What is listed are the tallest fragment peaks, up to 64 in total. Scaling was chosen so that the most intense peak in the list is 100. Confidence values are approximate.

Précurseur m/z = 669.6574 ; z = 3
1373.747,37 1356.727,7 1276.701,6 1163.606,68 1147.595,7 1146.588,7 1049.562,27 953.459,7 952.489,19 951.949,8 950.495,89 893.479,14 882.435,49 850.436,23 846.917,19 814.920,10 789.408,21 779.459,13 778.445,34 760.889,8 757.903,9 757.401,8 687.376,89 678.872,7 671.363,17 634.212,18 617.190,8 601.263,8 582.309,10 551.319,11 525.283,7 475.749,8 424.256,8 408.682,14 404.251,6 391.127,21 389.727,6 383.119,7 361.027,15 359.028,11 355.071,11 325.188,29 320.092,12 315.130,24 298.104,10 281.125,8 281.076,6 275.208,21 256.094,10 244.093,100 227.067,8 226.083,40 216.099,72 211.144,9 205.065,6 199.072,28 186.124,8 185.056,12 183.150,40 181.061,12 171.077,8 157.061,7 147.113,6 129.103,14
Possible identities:
- NEADGM[+15.9949]PINVGDGGLFEKK - confident
Modified residues: oxidation on M6
Precursor mass error: +4.4 ppm
Matched intensity: 82%
Bonds covered: 15 of 18
Taxon: Homo sapiens
Order not fixed by the main ion series: N1-E2, G13-L15
Annotation: [(129.103, "y1-H2O+"), (147.113, "y1+"), (183.150, "int(PI-CO)"), (205.065, "int(GM[+15.9949])"), (211.144, "int(PI)"), (216.099, "a2+"), (226.083, "b2-H2O+"), (227.067, "b2-NH3+"), (244.093, "b2+"), (275.208, "y2+"), (298.104, "b3-NH3+"), (315.130, "b3+"), (320.092, "int(DGM[+15.9949])"), (325.188, "int(PIN)"), (389.727, "y7++"), (391.127, "int(ADGM[+15.9949])"), (404.251, "y3+"), (424.256, "int(PINV)"), (475.749, "y9++"), (525.283, "y10++"), (551.319, "y4+"), (582.309, "y11++"), (617.190, "b6-NH3+"), (634.212, "b6+"), (687.376, "y13++"), (757.401, "y15-CH4SO++"), (757.903, "y15-CH4SO++ iso1"), (760.889, "y14++"), (778.445, "y7+"), (789.408, "y15++"), (814.920, "y16-CH4SO++"), (846.917, "y16++"), (850.436, "y17-CH4SO++"), (882.435, "y17++"), (893.479, "y8+"), (950.495, "y9+"), (1049.562, "y10+"), (1146.588, "y11-NH3+"), (1147.595, "y11-NH3+ iso1"), (1163.606, "y11+"), (1276.701, "y12+"), (1356.727, "y13-NH3+"), (1373.747, "y13+")]

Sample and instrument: Derived from Homo sapiens. For digestion, trypsin was used. The experiment used HCD for fragmentation.